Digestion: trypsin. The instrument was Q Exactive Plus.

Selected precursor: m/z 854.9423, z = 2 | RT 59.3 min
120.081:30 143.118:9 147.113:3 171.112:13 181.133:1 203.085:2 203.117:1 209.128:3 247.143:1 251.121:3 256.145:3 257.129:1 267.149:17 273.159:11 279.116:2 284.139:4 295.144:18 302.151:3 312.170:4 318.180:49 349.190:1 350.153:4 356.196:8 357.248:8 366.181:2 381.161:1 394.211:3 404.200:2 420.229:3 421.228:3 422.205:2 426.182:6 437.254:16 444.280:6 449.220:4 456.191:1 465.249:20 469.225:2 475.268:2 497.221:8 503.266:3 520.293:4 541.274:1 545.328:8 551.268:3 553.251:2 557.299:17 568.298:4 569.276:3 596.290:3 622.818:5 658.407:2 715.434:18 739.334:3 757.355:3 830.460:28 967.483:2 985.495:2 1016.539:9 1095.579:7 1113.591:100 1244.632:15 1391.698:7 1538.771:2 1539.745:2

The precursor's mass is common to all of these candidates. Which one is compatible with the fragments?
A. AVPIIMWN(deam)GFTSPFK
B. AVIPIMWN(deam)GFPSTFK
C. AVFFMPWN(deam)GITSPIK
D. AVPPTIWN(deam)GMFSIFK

(C)

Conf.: 99%
Fragment ions: 120.081 -> immonium F, 143.118 -> a_2, 147.113 -> y_1, 171.112 -> b_2, 247.143 -> int(VF), 251.121 -> int(FM-CO), 256.145 -> int(PW-CO), 267.149 -> int(FF-CO), 279.116 -> int(FM), 284.139 -> int(PW), 295.144 -> int(FF), 318.180 -> b_3, 357.248 -> y_3, 394.211 -> int(VFF), 426.182 -> int(FFM), 437.254 -> a_4, 444.280 -> y_4, 465.249 -> b_4, 545.328 -> y_5, 557.299 -> y_10++, 568.298 -> a_5, 596.290 -> b_5, 622.818 -> y_11++, 658.407 -> y_6, 715.434 -> y_7, 830.460 -> y_8, 1016.539 -> y_9, 1095.579 -> y_10-H2O, 1113.591 -> y_10, 1244.632 -> y_11, 1391.698 -> y_12, 1538.771 -> y_13